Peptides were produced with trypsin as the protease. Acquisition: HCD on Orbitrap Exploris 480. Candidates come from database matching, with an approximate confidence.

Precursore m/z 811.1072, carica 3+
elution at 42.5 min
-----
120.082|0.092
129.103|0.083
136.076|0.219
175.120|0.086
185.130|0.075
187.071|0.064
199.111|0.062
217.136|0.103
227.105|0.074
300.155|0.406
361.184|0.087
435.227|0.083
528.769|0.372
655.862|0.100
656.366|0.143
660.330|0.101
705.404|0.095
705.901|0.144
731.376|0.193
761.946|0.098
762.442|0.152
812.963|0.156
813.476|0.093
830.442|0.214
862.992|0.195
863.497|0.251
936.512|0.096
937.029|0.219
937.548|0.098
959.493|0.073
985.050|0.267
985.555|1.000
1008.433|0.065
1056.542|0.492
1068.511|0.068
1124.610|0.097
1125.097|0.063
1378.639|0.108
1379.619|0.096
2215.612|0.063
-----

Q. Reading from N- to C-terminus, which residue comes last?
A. Arginine, R.

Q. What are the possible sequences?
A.
1) IADYPFTTLVPNLGVVRVDEGR	99%

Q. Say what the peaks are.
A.
immonium F: 120.082
immonium Y: 136.076
y1: 175.120
b2: 185.130
b3: 300.155
y3: 361.184
y12++: 655.862
y12++ iso1: 656.366
y13++: 705.404
y13++ iso1: 705.901
y6: 731.376
y14++: 761.946
y14++ iso1: 762.442
y7: 830.442
y16++: 862.992
y16++ iso1: 863.497
y17++: 936.512
y18++: 985.050

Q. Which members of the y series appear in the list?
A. y1, y3, y6, y7, y12, y13, y14, y16, y17 and y18.

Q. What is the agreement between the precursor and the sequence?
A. The m/z calculates to 811.1042, so the error is +3.7 ppm.

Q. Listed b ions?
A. b2 and b3.

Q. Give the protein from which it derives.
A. GTPase Obg (obg, A0A1M6FI30, Desulfofundulus thermosubterraneus), residues 196 to 217.